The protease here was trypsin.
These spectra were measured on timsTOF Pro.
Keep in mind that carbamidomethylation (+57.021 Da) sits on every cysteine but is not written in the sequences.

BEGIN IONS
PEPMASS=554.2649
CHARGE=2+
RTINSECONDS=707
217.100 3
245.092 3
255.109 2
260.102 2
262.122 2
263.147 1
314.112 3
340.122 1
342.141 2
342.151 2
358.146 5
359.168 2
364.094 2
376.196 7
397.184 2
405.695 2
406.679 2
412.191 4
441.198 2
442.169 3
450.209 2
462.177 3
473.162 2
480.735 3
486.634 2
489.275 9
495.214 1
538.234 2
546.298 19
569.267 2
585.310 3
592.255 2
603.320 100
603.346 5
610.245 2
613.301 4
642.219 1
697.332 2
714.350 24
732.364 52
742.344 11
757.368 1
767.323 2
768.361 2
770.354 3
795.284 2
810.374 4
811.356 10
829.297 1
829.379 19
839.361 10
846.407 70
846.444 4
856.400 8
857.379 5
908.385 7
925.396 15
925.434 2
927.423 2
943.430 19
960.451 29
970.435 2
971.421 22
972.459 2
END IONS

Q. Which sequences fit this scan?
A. {"FNNEGGLSNR": 0.99}

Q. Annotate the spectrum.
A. b2-NH3 245.09, b2 262.12, b3-H2O 358.15, y3-NH3 359.17, y3 376.20, y9++ 480.74, y4 489.28, y5 546.30, y6-H2O 585.31, y6 603.32, y7-H2O 714.35, y7 732.36, y8-NH3 829.38, y8 846.41, y9-NH3 943.43, y9 960.45